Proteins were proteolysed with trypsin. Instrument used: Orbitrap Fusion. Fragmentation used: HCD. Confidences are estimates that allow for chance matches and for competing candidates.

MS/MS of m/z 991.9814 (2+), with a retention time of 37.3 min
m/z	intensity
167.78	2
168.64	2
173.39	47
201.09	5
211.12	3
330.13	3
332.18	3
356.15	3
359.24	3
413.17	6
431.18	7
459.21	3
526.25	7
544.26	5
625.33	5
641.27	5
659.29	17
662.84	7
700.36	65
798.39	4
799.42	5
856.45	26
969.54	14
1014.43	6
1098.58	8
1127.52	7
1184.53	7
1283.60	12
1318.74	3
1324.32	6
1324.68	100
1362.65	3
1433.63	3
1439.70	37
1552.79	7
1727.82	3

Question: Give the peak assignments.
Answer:
359.24  y3
700.36  y6
856.45  y8
969.54  y9
1098.58  y10
1324.68  y12
662.84  y12++
1439.70  y13
1552.79  y14
201.09  b2
330.13  b3
431.18  b4
544.26  b5
659.29  b6
1014.43  b9
1127.52  b10
1184.53  b11
1283.60  b12
413.17  b4-H2O
526.25  b5-H2O
641.27  b6-H2O
1362.65  b13-H2O
356.15  PEQ[Deamidated] internal
459.21  ETLD internal

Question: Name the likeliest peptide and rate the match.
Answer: AEETLDPEQ[Deamidated]LGVPEDAIR
Match confidence: 99%
Lower-ranked matches: nothing close